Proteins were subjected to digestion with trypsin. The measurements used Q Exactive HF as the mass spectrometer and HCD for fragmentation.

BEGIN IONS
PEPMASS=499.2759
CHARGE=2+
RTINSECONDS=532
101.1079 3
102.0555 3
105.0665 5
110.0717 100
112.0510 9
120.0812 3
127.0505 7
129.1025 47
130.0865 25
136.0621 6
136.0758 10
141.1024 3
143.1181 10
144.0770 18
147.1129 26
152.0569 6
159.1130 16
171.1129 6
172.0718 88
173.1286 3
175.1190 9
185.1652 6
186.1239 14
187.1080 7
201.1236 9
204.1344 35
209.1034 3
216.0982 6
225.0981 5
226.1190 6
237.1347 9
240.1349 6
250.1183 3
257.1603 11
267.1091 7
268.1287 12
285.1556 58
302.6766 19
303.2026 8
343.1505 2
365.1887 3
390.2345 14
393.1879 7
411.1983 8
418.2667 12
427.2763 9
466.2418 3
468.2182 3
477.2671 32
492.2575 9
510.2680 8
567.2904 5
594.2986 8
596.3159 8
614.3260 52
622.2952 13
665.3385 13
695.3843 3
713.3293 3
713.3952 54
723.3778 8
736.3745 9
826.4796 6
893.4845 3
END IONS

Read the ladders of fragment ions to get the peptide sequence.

The 2+ precursor at m/z 499.2759 corresponds to a neutral mass of 996.537 Da.

y-ion ladder, read starting at the C-terminus, from H2O plus a proton (19.018):
y1 147.1129: +128.0951 = K
y2 204.1344: +57.0215 = G
y3 303.2026: +99.0682 = V
y4 390.2345: +87.0319 = S
y5 477.2671: +87.0326 = S
y6 614.3260: +137.0589 = H
y7 713.3952: +99.0692 = V
y8 826.4796: +113.0844 = L/I
Taking the last y ion from MH+ leaves 171.06 = a gap that fits G + N (order open)

b ladder from the N-terminus, baseline proton = 1.007:
b2 172.0718: +171.0645 = a gap that fits G + N (order open)
b3 285.1556: +113.0838 = L/I

Sequence with mass gaps: {171.0645}LVHSSVGK. Read L as L or I.

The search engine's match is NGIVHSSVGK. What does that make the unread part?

Gap 171.0645 -> NG (171.064)
Total: 996.535 Da calculated, 996.537 Da from the precursor.

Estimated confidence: very strong
Annotated peaks:
* 147.11 = y1
* 204.13 = y2
* 303.20 = y3
* 390.23 = y4
* 477.27 = y5
* 614.33 = y6
* 713.40 = y7
* 826.48 = y8
* 172.07 = b2
* 285.16 = b3
* 129.10 = y1-H2O
* 130.09 = y1-NH3
* 186.12 = y2-H2O
* 187.11 = y2-NH3
* 596.32 = y6-H2O
* 695.38 = y7-H2O
* 268.13 = b3-NH3
* 144.08 = a2
* 257.16 = a3
* 143.12 = internal GI-CO
* 171.11 = internal GI
* 225.10 = internal HS
* 237.13 = internal VH
* 411.20 = internal VHSS
* 101.11 = immonium K
* 110.07 = immonium H